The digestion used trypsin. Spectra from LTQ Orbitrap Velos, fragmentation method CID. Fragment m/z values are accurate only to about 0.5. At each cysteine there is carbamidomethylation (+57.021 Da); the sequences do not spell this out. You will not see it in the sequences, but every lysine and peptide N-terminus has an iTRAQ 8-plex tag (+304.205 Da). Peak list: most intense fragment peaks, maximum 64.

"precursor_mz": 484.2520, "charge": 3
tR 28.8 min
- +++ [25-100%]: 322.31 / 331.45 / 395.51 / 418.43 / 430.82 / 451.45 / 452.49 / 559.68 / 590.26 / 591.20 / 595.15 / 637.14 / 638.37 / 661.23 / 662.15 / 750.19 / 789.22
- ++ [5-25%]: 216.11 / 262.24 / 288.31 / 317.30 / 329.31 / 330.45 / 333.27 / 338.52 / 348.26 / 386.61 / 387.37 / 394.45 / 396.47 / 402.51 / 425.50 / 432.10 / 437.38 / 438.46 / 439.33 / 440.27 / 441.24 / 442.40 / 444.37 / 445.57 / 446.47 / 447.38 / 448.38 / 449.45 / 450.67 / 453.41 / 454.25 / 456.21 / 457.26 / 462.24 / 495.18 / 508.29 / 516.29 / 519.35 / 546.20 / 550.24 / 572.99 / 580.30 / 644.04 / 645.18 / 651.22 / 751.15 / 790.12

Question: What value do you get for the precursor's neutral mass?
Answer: 1449.734 Da = 3 × (m/z − 1.00728).

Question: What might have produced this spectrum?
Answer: GDLAQAEEASR, confident

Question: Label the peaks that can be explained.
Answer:
ion	m/z
y2	262.24
y6^2	331.45
y3	333.27
y7^2 or b5^2	395.51
b6^2	430.82
y4	462.24
b7^2	495.18
b8^2	559.68
b3	590.26
y5	591.20
b9^2	595.15
b4	661.23
y6	662.15

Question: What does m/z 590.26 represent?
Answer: The peak at m/z 590.26 is b3: the first 3 residues (GDL), charge 1+.

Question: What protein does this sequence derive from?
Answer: Proline rich transmembrane protein 1B (Prrt1b, M0RCN8, Rattus norvegicus), residues 229 to 239.